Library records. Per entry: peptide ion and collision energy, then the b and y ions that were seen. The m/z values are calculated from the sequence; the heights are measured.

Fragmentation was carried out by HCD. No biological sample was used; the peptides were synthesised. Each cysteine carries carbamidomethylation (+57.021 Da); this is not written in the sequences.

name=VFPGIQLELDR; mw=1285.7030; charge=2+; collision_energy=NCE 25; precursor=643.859
#mz | rel_int [%] | Ion
520.790 | 100.0 | y9 2+
1040.573 | 15.0 | y9
247.144 | 5.0 | b2
594.325 | 5.0 | y10 2+
773.415 | 3.0 | y6
645.357 | 2.0 | y5
943.521 | 2.0 | y8
532.273 | 1.0 | y4
//

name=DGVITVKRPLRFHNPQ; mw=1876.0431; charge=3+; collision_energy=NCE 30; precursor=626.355
#mz | rel_int [%] | Ion
803.470 | 100.0 | y13 2+
746.928 | 90.9 | y12 2+
244.129 | 52.3 | y2
817.468 | 38.6 | b14 2+
272.124 | 34.1 | b3
696.405 | 20.5 | y11 2+
147.076 | 15.9 | y1
760.446 | 13.6 | b13 2+
646.870 | 9.1 | y10 2+
173.056 | 6.8 | b2
853.005 | 6.8 | y14 2+
1008.537 | 4.5 | y8
358.172 | 2.3 | y3
385.208 | 2.3 | b4
//

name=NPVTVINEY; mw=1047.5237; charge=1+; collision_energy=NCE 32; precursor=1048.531
#mz | rel_int [%] | Ion
311.171 | 100.0 | b3
412.219 | 89.4 | b4
212.103 | 42.6 | b2
511.287 | 42.6 | b5
624.372 | 23.4 | b6
425.167 | 8.5 | y3
867.457 | 6.4 | b8
311.124 | 4.3 | y2
538.251 | 4.3 | y4
738.414 | 4.3 | b7
637.319 | 2.1 | y5
//

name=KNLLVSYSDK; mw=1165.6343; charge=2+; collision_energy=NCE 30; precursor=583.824
#mz | rel_int [%] | Ion
1038.547 | 100.0 | y9
599.267 | 88.5 | y5
698.336 | 82.7 | y6
811.420 | 75.0 | y7
924.504 | 73.1 | y8
147.113 | 46.2 | y1
349.172 | 30.8 | y3
243.145 | 23.1 | b2
262.140 | 23.1 | y2
512.235 | 21.2 | y4
356.229 | 19.2 | b3
568.382 | 19.2 | b5
1020.536 | 19.2 | b9
469.313 | 15.4 | b4
328.211 | 9.6 | b6 2+
818.477 | 3.8 | b7
905.509 | 3.8 | b8
//

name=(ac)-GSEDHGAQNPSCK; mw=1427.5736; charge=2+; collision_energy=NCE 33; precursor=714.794
#mz | rel_int [%] | Ion
491.228 | 100.0 | y4
938.360 | 86.0 | b9
307.143 | 69.0 | y2
861.388 | 65.0 | y8
568.200 | 45.0 | b5
824.317 | 45.0 | b8
499.727 | 44.0 | y9 2+
696.258 | 39.0 | b7
625.221 | 37.0 | b6
394.175 | 26.0 | y3
147.113 | 22.0 | y1
605.271 | 18.0 | y5
804.367 | 17.0 | y7
557.241 | 15.0 | y10 2+
998.447 | 14.0 | y9
1122.445 | 9.0 | b11
1113.474 | 7.0 | y10
665.278 | 6.0 | y12 2+
1282.475 | 6.0 | b12
187.071 | 5.0 | b2
469.684 | 5.0 | b9 2+
733.330 | 4.0 | y6
561.726 | 3.0 | b11 2+
//

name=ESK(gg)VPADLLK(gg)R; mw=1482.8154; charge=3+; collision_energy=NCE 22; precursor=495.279
#mz | rel_int [%] | Ion
463.775 | 100.0 | y7 2+
530.341 | 86.0 | y3
417.257 | 63.0 | y2
758.452 | 52.0 | y5
322.216 | 29.0 | y4 2+
643.425 | 25.0 | y4
841.405 | 16.0 | b7
829.489 | 14.0 | y6
379.730 | 13.0 | y5 2+
513.309 | 13.0 | y8 2+
926.542 | 12.0 | y7
265.674 | 10.0 | y3 2+
558.288 | 10.0 | b4
175.119 | 9.0 | y1
954.489 | 9.0 | b8
477.748 | 8.0 | b8 2+
634.378 | 7.0 | y9 2+
677.894 | 6.0 | y10 2+
421.206 | 4.0 | b7 2+
459.220 | 4.0 | b3
726.378 | 3.0 | b6
217.082 | 2.0 | b2
655.359 | 2.0 | b10 2+
//

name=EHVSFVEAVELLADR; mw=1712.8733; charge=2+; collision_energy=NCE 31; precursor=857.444
#mz | rel_int [%] | Ion
267.109 | 100.0 | b2
366.177 | 60.0 | b3
1348.711 | 34.0 | y12
1015.542 | 21.0 | y9
1114.610 | 17.0 | y10
175.119 | 16.0 | y1
1447.779 | 16.0 | y13
886.499 | 12.0 | y8
1261.679 | 12.0 | y11
453.209 | 9.0 | b4
587.351 | 7.0 | y5
716.394 | 7.0 | y6
361.183 | 6.0 | y3
600.278 | 6.0 | b5
699.346 | 6.0 | b6
815.462 | 6.0 | y7
474.267 | 5.0 | y4
792.923 | 4.0 | y14 2+
290.146 | 2.0 | y2
828.389 | 2.0 | b7
899.426 | 2.0 | b8
//